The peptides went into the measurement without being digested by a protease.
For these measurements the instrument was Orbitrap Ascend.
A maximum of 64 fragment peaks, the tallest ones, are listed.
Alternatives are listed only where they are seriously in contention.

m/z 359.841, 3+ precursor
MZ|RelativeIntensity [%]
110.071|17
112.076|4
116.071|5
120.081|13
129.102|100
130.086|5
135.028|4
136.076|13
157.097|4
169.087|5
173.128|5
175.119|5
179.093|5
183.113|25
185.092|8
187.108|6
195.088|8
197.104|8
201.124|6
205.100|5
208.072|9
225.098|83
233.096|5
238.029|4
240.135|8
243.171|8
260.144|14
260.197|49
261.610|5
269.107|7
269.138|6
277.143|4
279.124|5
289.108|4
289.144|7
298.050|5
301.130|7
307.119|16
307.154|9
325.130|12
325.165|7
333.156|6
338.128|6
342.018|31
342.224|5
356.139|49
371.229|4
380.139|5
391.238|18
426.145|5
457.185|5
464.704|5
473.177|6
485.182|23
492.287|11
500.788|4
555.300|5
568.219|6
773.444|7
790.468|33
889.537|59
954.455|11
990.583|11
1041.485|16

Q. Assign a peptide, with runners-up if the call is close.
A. {"SHMETTMKL": "very strong, 99%"}

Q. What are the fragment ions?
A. 110.07 is imm H, 197.10 is a2, 225.10 is b2, 243.17 is y2-NH3, 260.20 is y2, 338.13 is b3-H2O, 356.14 is b3, 391.24 is y3, 457.19 is a4, 464.70 is b8-H2O 2+, 485.18 is b4, 492.29 is y4, 568.22 is b5-H2O

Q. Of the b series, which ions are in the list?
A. b2, b3 and b4.

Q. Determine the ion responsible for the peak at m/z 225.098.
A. The peak at m/z 225.098 comes from b2, that is, the first 2 residues (SH), charge 1+.

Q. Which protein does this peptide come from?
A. THO complex subunit 5 (THOC5, Q13769), residues 470 to 478.